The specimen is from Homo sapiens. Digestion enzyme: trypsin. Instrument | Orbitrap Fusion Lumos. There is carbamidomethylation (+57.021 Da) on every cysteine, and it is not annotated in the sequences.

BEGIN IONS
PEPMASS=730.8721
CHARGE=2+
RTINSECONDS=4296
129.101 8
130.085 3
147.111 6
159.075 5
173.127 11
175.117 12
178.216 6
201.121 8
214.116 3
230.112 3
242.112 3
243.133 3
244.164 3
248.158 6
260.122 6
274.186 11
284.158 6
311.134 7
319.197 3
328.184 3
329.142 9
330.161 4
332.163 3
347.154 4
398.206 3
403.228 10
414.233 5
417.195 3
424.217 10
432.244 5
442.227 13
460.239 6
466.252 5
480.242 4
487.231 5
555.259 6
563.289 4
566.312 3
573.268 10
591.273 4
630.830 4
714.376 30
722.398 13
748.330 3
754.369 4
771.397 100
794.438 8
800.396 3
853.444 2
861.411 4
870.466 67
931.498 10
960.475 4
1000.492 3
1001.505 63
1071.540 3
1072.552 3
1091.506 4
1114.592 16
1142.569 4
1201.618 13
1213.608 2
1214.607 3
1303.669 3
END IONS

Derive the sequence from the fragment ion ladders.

A precursor at m/z 730.8721 with charge 2+ means a neutral mass of 1459.730 Da.

Reading the y ions from the C-terminus, with water plus a proton (19.018) as the start:
y1 175.117: +156.099 = R
y2 274.186: +99.069 = V
y3 403.228: +129.042 = E
y ion 714.376: +311.148 = an unassigned stretch
y ion 771.397: +57.021 = G
y ion 870.466: +99.069 = V
y ion 1001.505: +131.039 = M
y ion 1114.592: +113.087 = L/I
y ion 1201.618: +87.026 = S
The whole peptide (MH+) lies 259.12 above the last y ion, matching a gap that fits C(+57.02) + V, or K + M, or M + Q (order open)

Reading the b ions from the N-terminus, with a proton (1.007) as the start:
b2 159.075: +158.068 = a gap that fits A + S, or G + T (order open)
b3 260.122: +101.047 = T
b4 347.154: +87.032 = S
b5 460.239: +113.085 = L/I
b6 591.273: +131.034 = M

These steps get as far as [158.068]TSLMVG[311.148]EVR, leaving the gaps open. Leu and Ile weigh the same, so both are written L.

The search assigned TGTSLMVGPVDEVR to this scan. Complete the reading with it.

TG weighs 158.069, for the gap of 158.068.
PVD weighs 311.148, for the gap of 311.148.
Its calculated mass is 1459.734 Da, and the precursor gives 1459.730.

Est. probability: 0.99
What each peak is: 175.117 y1 +R; 274.186 y2 +V; 403.228 y3 +E; 714.376 y6 +PVD; 771.397 y7 +G; 870.466 y8 +V; 1001.505 y9 +M; 1114.592 y10 +L; 1201.618 y11 +S; 159.075 b2 +TG; 260.122 b3 +T; 347.154 b4 +S; 460.239 b5 +L; 591.273 b6 +M; 754.369 y7-NH3; 853.444 y8-NH3; 242.112 b3-H2O; 329.142 b4-H2O; 442.227 b5-H2O; 573.268 b6-H2O; 432.244 a5; 173.127 int SL-CO; 201.121 int SL; 332.163 int SLM